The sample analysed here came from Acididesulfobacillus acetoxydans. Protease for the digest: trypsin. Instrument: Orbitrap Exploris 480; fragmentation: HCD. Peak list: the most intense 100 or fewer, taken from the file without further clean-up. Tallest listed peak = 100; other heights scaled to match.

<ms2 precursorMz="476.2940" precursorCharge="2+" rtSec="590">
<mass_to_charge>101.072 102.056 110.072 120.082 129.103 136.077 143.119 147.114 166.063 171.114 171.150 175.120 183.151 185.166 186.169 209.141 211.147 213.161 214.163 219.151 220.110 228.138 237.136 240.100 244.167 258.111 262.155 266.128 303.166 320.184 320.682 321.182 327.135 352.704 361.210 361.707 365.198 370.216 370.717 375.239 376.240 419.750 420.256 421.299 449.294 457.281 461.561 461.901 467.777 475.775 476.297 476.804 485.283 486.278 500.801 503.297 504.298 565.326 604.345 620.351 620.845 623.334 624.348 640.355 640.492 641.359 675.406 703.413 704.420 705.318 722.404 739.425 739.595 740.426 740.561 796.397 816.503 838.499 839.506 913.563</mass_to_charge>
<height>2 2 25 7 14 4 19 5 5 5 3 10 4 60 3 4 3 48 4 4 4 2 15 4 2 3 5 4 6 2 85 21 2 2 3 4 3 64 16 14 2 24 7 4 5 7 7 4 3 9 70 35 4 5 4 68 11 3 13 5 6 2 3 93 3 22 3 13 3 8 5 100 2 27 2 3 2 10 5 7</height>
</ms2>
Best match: LVVHQLSR (confidence 99%)
Formula: C42H74N14O11; Theoretical neutral mass: 950.5661 Da; Precursor mass error: +7.7 ppm; Explained intensity: 76%; Backbone bonds with an ion: 7 of 7; Taxon: Acididesulfobacillus acetoxydans; Neutral mass: 950.573 Da; Order not shown by the fragments: none
Annotated peaks: 101.072 is immonium Q | 110.072 is immonium H | 175.120 is y1 | 185.166 is a2 | 186.169 is a2 iso1 | 209.141 is internal VH-CO | 213.161 is b2 | 214.163 is b2 iso1 | 237.136 is internal VH | 262.155 is y2 | 266.128 is internal HQ | 320.682 is y5^2+ | 321.182 is y5^2+ iso1 | 361.210 is y6-H2O^2+ | 361.707 is y6-NH3^2+ | 365.198 is internal VHQ | 370.216 is y6^2+ | 370.717 is y6^2+ iso1 | 375.239 is y3 | 376.240 is y3 iso1 | 419.750 is y7^2+ | 449.294 is b4 | 467.777 is precursor-NH3^2+ | 476.297 is precursor^2+ | 485.283 is y4-H2O | 503.297 is y4 | 504.298 is y4 iso1 | 623.334 is y5-NH3 | 640.355 is y5 | 641.359 is y5 iso1 | 722.404 is y6-NH3 | 739.425 is y6 | 740.426 is y6 iso1 | 838.499 is y7 | 839.506 is y7 iso1